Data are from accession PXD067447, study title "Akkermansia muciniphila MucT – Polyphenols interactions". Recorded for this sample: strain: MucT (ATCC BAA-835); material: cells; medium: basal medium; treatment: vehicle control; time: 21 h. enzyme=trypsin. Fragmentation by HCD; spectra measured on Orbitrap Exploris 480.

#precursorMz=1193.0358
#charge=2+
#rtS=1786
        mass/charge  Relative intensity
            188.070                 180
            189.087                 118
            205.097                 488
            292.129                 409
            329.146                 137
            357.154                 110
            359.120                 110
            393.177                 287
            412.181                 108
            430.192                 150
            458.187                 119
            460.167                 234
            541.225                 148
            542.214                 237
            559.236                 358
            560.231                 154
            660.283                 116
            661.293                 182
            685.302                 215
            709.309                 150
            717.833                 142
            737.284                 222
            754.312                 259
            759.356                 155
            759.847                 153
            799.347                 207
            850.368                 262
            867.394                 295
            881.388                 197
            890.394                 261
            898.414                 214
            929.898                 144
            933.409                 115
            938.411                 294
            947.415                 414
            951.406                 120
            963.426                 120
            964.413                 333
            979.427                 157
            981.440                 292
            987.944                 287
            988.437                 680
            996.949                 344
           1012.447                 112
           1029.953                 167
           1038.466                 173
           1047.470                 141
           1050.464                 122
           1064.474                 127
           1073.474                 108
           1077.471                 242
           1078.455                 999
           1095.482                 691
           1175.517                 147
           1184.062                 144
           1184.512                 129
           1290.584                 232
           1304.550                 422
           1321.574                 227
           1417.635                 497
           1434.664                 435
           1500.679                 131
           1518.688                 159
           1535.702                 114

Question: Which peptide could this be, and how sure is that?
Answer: QGSTADGHINNPELTEDNVTSW (0.99)

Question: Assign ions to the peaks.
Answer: internal-ST at 189.087; y_1 at 205.097; y_2 at 292.129; internal-DNV at 329.146; internal-EDN at 359.120; y_3 at 393.177; internal-DNVT at 430.192; internal-EDNV at 458.187; internal-TEDN at 460.167; b_6-H2O at 542.214; b_6 at 560.231; b_13++ at 661.293; internal-PELTED at 685.302; b_14++ at 717.833; b_8-NH3 at 737.284; b_8 at 754.312; b_15-H2O++ at 759.356; b_15-NH3++ at 759.847; b_9 at 867.394; b_17-H2O++ at 881.388; b_17++ at 890.394; b_18-H2O++ at 938.411; b_18++ at 947.415; y_8 at 951.406; b_10-H2O at 963.426; b_10-NH3 at 964.413; b_10 at 981.440; b_19-H2O++ at 987.944; b_19-NH3++ at 988.437; b_19++ at 996.949; b_20-H2O++ at 1038.466; b_20++ at 1047.470; b_11-H2O at 1077.471; b_11-NH3 at 1078.455; b_11 at 1095.482; b_12-NH3 at 1175.517; parent-NH3++ at 1184.512; y_11 at 1290.584; b_13-NH3 at 1304.550; b_13 at 1321.574; b_14-NH3 at 1417.635; b_14 at 1434.664; b_15 at 1535.702